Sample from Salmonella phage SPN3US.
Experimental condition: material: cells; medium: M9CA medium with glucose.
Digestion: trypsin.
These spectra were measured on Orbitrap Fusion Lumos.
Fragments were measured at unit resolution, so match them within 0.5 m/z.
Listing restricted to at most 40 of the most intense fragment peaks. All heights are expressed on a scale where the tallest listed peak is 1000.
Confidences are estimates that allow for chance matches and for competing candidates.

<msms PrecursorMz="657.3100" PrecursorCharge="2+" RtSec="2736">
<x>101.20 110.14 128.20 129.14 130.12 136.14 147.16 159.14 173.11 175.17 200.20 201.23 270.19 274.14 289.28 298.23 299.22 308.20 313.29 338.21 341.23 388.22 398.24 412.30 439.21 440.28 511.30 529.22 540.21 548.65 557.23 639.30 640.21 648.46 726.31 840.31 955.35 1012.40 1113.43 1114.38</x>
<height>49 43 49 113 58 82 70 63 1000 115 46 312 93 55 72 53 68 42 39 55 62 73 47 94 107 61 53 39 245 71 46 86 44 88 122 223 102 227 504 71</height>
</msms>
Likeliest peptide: TVTGDNWTTYR
Match confidence: very strong
Elemental formula: C57H84N16O20
Precursor mass error: +0.5 ppm
Explained intensity: 72%
Backbone bonds with an ion: 9 of 10
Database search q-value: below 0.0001
From protein: Putative virion structural protein 11 (SPN3US_0140, G5DEN3)
Precursor neutral mass: 1312.605 Da
Peaks accounted for:
136.14 imm. Y
159.14 imm. W
173.11 a2
175.17 y1
201.23 b2
274.14 a3
338.21 y2
341.23 b4-H2O
439.21 y3
540.21 y4
557.23 y9++
648.46 parent-H2O++
726.31 y5
840.31 y6
955.35 y7
1012.40 y8
1113.43 y9
1114.38 y9 iso1